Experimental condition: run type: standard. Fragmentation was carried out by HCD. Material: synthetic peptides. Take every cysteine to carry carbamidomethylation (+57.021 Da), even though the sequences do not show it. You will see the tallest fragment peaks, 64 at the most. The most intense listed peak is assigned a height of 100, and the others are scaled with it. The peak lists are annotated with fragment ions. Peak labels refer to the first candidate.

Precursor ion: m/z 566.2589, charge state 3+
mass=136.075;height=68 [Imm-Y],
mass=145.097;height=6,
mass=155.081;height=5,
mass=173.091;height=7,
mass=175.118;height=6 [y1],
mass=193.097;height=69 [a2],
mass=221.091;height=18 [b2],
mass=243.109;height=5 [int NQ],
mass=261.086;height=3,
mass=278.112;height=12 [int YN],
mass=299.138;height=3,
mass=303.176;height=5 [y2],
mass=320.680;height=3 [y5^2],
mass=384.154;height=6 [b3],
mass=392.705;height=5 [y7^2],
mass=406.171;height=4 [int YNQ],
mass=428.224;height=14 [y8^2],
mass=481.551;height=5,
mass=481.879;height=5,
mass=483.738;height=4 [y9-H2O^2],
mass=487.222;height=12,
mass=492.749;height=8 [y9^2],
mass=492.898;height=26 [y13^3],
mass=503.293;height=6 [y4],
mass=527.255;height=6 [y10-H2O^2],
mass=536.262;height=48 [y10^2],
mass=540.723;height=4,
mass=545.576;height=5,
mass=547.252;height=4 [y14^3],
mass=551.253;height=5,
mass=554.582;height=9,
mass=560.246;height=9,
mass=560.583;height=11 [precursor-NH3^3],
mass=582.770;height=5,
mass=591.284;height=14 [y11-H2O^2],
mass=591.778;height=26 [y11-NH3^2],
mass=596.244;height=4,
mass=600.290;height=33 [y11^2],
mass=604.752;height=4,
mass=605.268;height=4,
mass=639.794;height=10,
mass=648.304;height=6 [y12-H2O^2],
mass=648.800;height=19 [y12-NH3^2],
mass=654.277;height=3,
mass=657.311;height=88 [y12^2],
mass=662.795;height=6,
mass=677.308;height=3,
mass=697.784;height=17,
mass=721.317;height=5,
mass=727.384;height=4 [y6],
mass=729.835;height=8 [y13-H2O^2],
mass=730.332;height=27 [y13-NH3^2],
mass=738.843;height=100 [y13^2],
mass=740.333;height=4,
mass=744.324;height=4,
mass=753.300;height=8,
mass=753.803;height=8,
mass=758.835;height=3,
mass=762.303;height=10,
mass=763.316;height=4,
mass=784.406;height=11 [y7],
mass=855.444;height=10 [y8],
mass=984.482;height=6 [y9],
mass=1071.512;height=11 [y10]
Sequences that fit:
1. GYYNQSEAGSHTVQR - very strong, 99%
Modifications: none
Theoretical neutral mass: 1695.7601 Da
Mass error: -3.1 ppm
Intensity explained: 79%
Backbone bonds with an ion: 13 of 14
Order taken from the database: T12-V13